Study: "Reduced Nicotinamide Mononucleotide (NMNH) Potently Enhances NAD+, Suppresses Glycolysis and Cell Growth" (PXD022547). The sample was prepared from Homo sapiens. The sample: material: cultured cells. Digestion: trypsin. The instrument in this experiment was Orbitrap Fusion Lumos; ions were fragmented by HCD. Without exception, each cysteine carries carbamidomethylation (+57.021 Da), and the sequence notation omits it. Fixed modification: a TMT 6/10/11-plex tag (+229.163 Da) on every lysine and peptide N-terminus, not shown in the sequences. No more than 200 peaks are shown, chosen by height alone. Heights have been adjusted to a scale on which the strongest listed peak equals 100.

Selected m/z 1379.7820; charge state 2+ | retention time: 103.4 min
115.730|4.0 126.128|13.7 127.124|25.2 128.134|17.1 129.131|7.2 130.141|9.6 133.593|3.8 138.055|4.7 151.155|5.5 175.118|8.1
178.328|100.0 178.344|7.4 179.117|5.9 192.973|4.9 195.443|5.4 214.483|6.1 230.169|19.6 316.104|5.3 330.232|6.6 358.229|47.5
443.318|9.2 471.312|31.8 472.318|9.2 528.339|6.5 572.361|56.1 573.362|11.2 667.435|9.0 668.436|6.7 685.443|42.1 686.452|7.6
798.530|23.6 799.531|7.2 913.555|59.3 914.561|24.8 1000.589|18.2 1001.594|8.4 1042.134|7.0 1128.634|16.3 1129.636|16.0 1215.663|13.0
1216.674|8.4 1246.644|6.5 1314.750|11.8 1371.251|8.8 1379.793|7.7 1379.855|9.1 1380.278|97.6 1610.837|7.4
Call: QITIIDSPSFIVSPLNSSSALALR (90%)
Elemental formula: C121[13C]4H209N30[15N]O38 | Error: +0.5 ppm | Matched intensity: 65% | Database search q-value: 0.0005 | Taxon: Homo sapiens
Peak identities:
175.118 y1 +R
1128.634 y11
1215.663 y12 +S
1314.750 y13 +V
358.229 b1 +Q
471.312 b2 +I
572.361 b3 +T
685.443 b4 +I
798.530 b5 +I
913.555 b6 +D
1000.589 b7 +S
667.435 b4-H2O
330.232 a1
443.318 a2
1371.251 precursor-NH3^2+
230.169 cleaved tag
126.128 reporter ion
127.124 reporter ion
128.134 reporter ion
129.131 reporter ion
130.141 reporter ion
472.318 b2 13C
573.362 b3 13C
668.436 b4-H2O 13C
686.452 b4 13C
799.531 b5 13C
914.561 b6 13C
1001.594 b7 13C
1129.636 y11 13C
1216.674 y12 13C